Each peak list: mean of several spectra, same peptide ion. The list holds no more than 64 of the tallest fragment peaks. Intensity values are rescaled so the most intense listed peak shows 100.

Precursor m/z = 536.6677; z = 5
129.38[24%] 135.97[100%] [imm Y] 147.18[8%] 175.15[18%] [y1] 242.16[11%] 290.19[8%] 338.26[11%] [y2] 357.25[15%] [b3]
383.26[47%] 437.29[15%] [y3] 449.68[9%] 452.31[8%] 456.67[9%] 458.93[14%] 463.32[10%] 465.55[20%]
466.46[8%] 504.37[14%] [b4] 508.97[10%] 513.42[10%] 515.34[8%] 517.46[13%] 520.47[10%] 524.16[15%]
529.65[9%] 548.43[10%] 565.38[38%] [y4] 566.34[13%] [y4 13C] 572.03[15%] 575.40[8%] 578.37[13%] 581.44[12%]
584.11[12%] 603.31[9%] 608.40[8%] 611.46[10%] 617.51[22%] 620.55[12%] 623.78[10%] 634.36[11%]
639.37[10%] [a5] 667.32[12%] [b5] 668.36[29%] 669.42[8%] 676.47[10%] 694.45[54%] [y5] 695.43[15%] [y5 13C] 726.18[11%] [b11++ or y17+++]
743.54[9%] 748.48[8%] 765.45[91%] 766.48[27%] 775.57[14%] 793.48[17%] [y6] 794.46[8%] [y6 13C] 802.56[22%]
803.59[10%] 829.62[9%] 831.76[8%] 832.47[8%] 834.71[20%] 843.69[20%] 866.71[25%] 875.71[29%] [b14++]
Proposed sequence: RAEM[Oxidation]YYHTRPEVISHVEQVYR
Assignment confidence: 0.99
Modifications: oxidation on M4; Chemical formula: C118H179N35O35S; Theoretical neutral mass: 2678.3024 Da; Matched intensity: 35%; Bond coverage: 10 of 20

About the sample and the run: Taxonomy: Zea mays. The method of fragmentation was HCD. Expect fragment mass errors of up to 0.5 m/z.